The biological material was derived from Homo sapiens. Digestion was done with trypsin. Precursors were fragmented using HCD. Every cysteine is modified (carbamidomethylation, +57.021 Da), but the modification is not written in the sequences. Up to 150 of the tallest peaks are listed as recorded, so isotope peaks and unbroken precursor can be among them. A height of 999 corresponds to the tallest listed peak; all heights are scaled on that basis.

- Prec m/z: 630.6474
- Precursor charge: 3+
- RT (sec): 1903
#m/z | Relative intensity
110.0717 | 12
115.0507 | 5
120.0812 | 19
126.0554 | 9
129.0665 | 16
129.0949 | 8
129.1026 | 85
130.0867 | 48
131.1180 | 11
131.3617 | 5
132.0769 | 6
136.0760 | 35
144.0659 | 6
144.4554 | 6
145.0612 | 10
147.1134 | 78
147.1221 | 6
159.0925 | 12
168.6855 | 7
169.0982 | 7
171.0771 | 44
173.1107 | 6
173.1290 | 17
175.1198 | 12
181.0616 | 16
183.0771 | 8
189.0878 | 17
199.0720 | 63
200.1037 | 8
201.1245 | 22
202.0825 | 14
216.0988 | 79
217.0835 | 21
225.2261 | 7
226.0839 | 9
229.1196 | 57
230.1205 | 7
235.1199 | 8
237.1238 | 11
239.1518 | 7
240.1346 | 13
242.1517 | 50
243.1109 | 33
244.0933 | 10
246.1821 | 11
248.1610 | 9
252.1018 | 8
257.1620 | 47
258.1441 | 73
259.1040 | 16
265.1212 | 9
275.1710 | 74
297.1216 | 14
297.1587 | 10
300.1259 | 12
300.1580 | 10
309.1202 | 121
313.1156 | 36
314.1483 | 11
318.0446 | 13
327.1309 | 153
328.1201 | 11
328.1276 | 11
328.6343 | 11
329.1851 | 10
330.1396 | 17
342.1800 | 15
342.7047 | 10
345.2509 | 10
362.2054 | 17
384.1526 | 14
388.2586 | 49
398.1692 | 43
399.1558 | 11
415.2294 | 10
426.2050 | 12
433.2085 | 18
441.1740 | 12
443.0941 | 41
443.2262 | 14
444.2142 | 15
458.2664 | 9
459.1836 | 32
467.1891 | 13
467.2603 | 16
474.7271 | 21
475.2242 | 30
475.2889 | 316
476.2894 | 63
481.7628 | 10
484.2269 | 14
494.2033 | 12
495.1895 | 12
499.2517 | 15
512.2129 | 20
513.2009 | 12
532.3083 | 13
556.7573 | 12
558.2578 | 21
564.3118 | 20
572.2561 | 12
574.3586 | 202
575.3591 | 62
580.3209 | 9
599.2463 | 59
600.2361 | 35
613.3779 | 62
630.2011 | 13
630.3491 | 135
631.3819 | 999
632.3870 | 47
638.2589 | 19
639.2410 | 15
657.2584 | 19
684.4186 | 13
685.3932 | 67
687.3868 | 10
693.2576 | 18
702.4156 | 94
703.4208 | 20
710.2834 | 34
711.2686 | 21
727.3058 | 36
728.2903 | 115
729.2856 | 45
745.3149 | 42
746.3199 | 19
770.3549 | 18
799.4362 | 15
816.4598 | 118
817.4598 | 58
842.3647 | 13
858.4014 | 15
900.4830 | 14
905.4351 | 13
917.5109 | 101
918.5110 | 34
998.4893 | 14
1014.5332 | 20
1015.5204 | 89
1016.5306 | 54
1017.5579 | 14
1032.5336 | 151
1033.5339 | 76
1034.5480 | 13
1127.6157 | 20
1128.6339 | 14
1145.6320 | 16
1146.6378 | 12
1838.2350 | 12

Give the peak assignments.
129.07 internal GA, 129.10 y1-H2O, 130.09 y1-NH3, 145.06 internal SG, 147.11 y1, 173.13 internal SL-CO, 189.09 a2, 199.07 b2-H2O, 200.10 internal QA, 201.12 internal SL, 202.08 internal NS, 216.10 internal SQ, 217.08 b2, 229.12 internal LD, 230.12 internal LD iso1, 242.15 internal LQ, 243.11 internal NQ, 257.16 y2-H2O, 258.14 y2-NH3, 259.10 internal NSG, 275.17 y2, 300.16 internal ALD, 314.15 internal QAN, 327.13 b3-H2O, 328.12 b3-NH3, 329.19 internal SLQ, 330.14 internal ANSG, 342.18 internal NQV, 342.70 y6-H2O++, 388.26 y3, 398.17 b4-H2O, 399.16 b4-NH3, 443.23 internal TNQV, 444.21 internal LDTN, 458.27 y4-NH3, 459.18 internal DTNQ, 475.29 y4, 476.29 y4 iso1, 512.21 b5-H2O, 513.20 b5-NH3, 564.31 y10-H2O++, 574.36 y5, 575.36 y5 iso1, 599.25 b6-H2O, 600.24 b6-NH3, 657.26 b7-NH3, 684.42 y6-H2O, 685.39 y6-NH3, 702.42 y6, 703.42 y6 iso1, 727.31 b8-H2O, 728.29 b8-NH3, 745.31 b8, 746.32 b8 iso1, 799.44 y7-NH3, 816.46 y7, 817.46 y7 iso1, 858.40 b9, 900.48 y8-NH3, 917.51 y8, 918.51 y8 iso1, 1014.53 y9-H2O, 1015.52 y9-NH3, 1016.53 y9-NH3 iso1, 1032.53 y9, 1033.53 y9 iso1, 1127.62 y10-H2O, 1145.63 y10, 1146.64 y10 iso1

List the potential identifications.
ESQANSGALDTNQVSLQK
Est. probability: 0.99
Other candidates: none

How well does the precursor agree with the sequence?
Computed m/z 630.6448, giving +4.1 ppm error.

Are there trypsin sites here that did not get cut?
Zero missed sites.

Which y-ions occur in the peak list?
y1, y2, y3, y4, y5, y6, y7, y8, y9 and y10.

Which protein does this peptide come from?
Neurotrophin receptor-interacting factor homolog (ZNF274, Q96GC6), residues 404 to 421.